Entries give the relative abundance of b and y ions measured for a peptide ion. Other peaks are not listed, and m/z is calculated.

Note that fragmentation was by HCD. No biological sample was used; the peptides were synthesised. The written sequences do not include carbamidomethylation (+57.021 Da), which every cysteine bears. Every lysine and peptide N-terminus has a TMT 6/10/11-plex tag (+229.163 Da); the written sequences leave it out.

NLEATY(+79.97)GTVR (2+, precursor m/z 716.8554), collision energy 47
175.119 (100) = y1+
274.187 (20) = y2+
344.213 (92) = b1+
375.235 (6) = y3+
432.257 (9) = y4+
457.297 (34) = b2+
586.340 (54) = b3+
657.377 (28) = b4+
675.286 (3) = y5+
758.425 (14) = b5+
776.334 (2) = y6+
847.371 (6) = y7+
1001.454 (1) = b6+
1058.476 (2) = b7+
1089.498 (2) = y9+

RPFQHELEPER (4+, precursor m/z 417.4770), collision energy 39
175.119 (67) = y1+
193.639 (3) = b1++
201.111 (13) = y3++
299.175 (9) = b5+++
304.162 (18) = y2+
315.700 (5) = b3++
342.189 (11) = b6+++
379.729 (49) = b4++
379.884 (5) = b7+++
386.271 (6) = b1+
401.214 (100) = y3+
448.259 (98) = b5++
512.780 (63) = b6++
530.257 (19) = y4+
569.322 (3) = b7++
630.393 (6) = b3+
643.341 (13) = y5+
758.451 (21) = b4+
772.384 (3) = y6+

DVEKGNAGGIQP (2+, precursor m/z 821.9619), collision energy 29
116.071 (1) = y1+
244.129 (2) = y2+
345.197 (4) = b1+
444.266 (1) = b2+
551.319 (3) = b6++
573.308 (2) = b3+
586.837 (4) = b7++
615.348 (4) = b8++
643.859 (20) = b9++
700.401 (34) = b10++
764.430 (100) = b11++
1101.630 (1) = b6+
1286.710 (2) = b9+
1399.795 (3) = b10+

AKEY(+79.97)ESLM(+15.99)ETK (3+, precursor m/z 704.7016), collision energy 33
301.207 (15) = b1+
329.736 (25) = b2++
376.276 (44) = y1+
377.204 (13) = y4++
394.258 (37) = b3++
433.746 (7) = y5++
477.323 (66) = y2+
515.772 (24) = b4++
580.294 (69) = b5++
606.366 (60) = y3+
623.810 (44) = b6++
658.465 (2) = b2+
680.352 (100) = b7++
753.401 (32) = y4+
753.869 (40) = b8++
818.391 (22) = b9++
866.485 (7) = y5+
868.915 (5) = b10++
906.449 (5) = y10++
953.518 (9) = y6+
1159.580 (4) = b5+
1325.590 (2) = y8+
1359.696 (3) = b7+

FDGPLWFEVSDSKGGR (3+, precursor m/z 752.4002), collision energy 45
175.119 (26) = y1+
232.140 (4) = y2+
289.162 (10) = y3+
323.714 (2) = y4++
367.230 (29) = y5++
377.239 (24) = b1+
424.743 (3) = y6++
468.259 (4) = y7++
492.266 (100) = b2+
517.793 (6) = y8++
549.287 (93) = b3+
646.340 (30) = b4+
655.849 (3) = y10++
733.452 (48) = y5+
748.888 (2) = y11++
759.424 (85) = b5+
805.430 (2) = y12++
848.479 (5) = y6+
882.468 (4) = y14++
935.511 (20) = y7+
945.503 (20) = b6+
1034.579 (15) = y8+
1092.572 (6) = b7+
1163.622 (15) = y9+
1221.614 (3) = b8+
1310.690 (17) = y10+
1496.770 (6) = y11+
1609.854 (4) = y12+

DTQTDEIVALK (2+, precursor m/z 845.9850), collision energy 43
345.197 (100) = b1+
376.276 (100) = y1+
446.245 (38) = b2+
489.360 (49) = y2+
560.397 (54) = y3+
574.303 (37) = b3+
659.465 (28) = y4+
675.351 (12) = b4+
772.549 (9) = y5+
790.378 (85) = b5+
901.592 (7) = y6+
919.421 (87) = b6+
1016.619 (3) = y7+
1032.505 (37) = b7+
1117.667 (3) = y8+
1131.573 (20) = b8+
1202.610 (11) = b9+
1315.694 (2) = b10+
1346.773 (1) = y10+

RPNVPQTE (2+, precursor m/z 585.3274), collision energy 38
148.060 (22) = y1+
249.108 (40) = y2+
348.721 (23) = b4++
386.271 (29) = b1+
397.248 (49) = b5++
461.277 (100) = b6++
474.219 (45) = y4+
511.801 (31) = b7++
597.367 (27) = b3+
696.435 (46) = b4+
921.547 (22) = b6+